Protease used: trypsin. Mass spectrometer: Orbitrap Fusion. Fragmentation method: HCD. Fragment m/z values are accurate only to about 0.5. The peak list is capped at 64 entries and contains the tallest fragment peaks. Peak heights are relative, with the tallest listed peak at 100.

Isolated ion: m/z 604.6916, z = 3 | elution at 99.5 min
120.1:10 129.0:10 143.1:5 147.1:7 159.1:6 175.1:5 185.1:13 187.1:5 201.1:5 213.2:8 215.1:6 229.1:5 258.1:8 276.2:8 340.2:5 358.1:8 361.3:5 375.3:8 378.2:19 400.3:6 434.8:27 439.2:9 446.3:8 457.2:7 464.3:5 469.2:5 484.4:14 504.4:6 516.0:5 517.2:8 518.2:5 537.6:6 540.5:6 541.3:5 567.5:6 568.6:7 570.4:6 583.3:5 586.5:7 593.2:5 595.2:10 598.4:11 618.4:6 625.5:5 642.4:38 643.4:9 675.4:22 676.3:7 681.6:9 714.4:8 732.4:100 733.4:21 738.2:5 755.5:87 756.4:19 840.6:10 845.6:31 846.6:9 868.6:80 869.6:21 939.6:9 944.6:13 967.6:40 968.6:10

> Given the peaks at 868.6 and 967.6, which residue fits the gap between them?
The distance between the peaks is 99.0, which fits the residue mass of valine (V), 99.1.

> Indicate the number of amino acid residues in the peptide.
Length: 18 residues.

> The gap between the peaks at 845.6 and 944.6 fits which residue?
The two peaks differ by 99.0; this matches valine (V), residue mass 99.1.

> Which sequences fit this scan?
1) RVSLADLIVLGGTAAVEK, 99%

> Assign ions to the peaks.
[(732.4, "y8"), (755.5, "b7"), (868.6, "b8"), (967.6, "b9"), (642.4, "b6"), (845.6, "y9"), (434.8, "b8++"), (675.4, "y7"), (733.4, "y8 iso1"), (869.6, "b8 iso1"), (378.2, "b7++"), (756.4, "b7 iso1"), (484.4, "b9++"), (944.6, "y10"), (968.6, "b9 iso1"), (840.6, "a8"), (846.6, "y9 iso1"), (714.4, "y8-H2O"), (258.1, "y2-H2O"), (446.3, "y4"), (276.2, "y2"), (375.3, "y3"), (517.2, "y5"), (147.1, "y1"), (676.3, "y7 iso1"), (618.4, "y6"), (625.5, "b6-NH3")]

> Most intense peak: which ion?
The peak at m/z 732.4 comes from y8, that is, the last 8 residues (GGTAAVEK), charge 1+.

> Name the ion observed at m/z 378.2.
m/z 378.2 is b7++: the first 7 residues (RVSLADL), charge 2+.

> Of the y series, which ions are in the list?
y1, y2, y3, y4, y5, y6, y7, y8, y9 and y10.

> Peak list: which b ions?
b6, b7, b8 and b9.